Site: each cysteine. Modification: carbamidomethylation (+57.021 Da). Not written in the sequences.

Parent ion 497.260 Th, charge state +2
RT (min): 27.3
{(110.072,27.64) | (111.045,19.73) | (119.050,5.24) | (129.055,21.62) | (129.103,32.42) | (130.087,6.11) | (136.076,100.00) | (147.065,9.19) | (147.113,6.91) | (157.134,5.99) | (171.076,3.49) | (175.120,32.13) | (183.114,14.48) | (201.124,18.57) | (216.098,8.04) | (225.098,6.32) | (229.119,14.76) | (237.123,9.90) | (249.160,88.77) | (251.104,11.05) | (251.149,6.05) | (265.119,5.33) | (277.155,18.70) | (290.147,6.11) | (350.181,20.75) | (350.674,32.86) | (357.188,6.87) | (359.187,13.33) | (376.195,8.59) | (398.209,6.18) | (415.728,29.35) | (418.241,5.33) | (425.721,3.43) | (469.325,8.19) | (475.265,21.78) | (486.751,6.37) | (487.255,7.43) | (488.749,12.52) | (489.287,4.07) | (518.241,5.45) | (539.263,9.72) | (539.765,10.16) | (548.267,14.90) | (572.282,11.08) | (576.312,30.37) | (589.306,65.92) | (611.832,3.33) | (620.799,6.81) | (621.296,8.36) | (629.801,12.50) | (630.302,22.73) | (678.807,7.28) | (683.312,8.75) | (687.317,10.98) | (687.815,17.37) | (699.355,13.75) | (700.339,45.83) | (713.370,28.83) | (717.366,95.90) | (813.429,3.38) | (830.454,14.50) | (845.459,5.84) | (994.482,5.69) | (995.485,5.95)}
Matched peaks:
mz,ion
175.120,y1+ +R
290.147,y2+ +D
418.241,y3+ +K
475.265,y4+ +G
589.306,y5+ +N
717.366,y6+ +Q
359.187,y6++
830.454,y7+ +L
415.728,y7++
277.155,b2+ +YL
572.282,y5-NH3+
699.355,y6-H2O+
700.339,y6-NH3+
350.181,y6-H2O++
350.674,y6-NH3++
813.429,y7-NH3+
249.160,a2+
488.749,p-NH3++
136.076,imm(Y)
Leading candidate: YLQNGKDR
Estimated confidence: very high, 99%
Lower-ranked matches: nothing close
Molecular formula: C42H68N14O14 | Bonds covered: 7 of 7 | From protein: Low affinity immunoglobulin gamma Fc region receptor III-B (FCGR3B, O75015) | Residues: 141-148 | Organism: Homo sapiens | Measured neutral mass: 992.505 Da | Residues whose order the peaks leave open: none

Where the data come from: Sample organism: Homo sapiens. Dissociation method: HCD.